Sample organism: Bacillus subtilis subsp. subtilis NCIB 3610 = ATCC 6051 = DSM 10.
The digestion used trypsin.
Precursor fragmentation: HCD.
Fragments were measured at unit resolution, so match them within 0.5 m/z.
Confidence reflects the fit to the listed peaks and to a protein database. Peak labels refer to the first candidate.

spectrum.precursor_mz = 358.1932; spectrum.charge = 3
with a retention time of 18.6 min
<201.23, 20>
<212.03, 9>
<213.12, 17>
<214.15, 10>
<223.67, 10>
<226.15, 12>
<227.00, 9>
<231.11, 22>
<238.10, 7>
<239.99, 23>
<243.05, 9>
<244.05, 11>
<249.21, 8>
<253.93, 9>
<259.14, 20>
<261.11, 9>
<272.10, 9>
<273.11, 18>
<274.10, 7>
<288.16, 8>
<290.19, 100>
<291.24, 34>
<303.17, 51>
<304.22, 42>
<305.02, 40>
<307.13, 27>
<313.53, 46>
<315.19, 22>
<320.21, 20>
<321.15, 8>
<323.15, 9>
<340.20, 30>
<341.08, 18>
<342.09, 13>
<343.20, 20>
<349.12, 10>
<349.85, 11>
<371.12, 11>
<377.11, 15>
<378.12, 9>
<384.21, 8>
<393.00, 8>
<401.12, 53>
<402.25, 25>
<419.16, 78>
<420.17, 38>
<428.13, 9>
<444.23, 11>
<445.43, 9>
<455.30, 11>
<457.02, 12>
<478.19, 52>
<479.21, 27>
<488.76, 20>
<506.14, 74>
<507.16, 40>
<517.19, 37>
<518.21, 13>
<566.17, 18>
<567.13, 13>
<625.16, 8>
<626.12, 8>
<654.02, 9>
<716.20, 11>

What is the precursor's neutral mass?
Applying (m/z − 1.00728) × 3 yields 1071.558 Da.

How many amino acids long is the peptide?
It has 9 residues.

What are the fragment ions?
* 307.13 = y2 +C(cam)K
* 517.19 = y4 +PI
* 259.14 = y4++
* 323.15 = y5++ +K
* 457.02 = y8++ +PVA
* 428.13 = b4
* 518.21 = y4 isotope

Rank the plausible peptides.
C(cam)PVAKPIC(cam)K
Estimated probability: 0.99

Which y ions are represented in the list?
y2, y4, y5 and y8.

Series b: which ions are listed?
b4.

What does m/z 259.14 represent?
It is y4++ at m/z 259.14: the last 4 residues (PICK), charge 2+.